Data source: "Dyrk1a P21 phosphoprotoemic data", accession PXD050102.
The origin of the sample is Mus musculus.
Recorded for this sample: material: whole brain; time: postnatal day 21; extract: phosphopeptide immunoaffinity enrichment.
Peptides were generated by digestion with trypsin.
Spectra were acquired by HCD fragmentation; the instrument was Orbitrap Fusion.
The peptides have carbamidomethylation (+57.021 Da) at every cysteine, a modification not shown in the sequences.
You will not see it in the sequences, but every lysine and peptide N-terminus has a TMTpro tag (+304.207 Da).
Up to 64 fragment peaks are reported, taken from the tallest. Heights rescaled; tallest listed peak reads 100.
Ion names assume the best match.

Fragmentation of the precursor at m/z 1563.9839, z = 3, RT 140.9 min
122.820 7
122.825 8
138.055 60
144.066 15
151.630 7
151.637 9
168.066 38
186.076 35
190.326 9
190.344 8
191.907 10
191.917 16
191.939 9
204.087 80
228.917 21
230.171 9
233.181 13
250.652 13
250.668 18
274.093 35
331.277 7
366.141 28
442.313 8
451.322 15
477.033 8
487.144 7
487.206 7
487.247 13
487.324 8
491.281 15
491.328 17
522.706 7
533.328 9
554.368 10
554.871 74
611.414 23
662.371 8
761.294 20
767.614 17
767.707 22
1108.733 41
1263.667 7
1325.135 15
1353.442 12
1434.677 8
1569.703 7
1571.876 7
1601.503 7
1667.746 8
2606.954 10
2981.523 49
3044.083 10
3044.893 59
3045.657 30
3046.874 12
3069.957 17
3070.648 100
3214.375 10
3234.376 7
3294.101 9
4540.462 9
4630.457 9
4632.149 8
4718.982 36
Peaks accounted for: y1 +K 451.322, y2 2+ +K 442.313, y4 +PQ 1108.733, y4 2+ 554.871, y5 2+ +I 611.414, b2 +EV 533.328, b3 +E 662.371
Interpretation: EVEEDS(+79.97)EDEEM(+15.99)S(+79.97)EDEDDS(+79.97)S(+79.97)GEEEVVIPQKK
Assignment confidence: 50%
Neutral mass: 4688.930 Da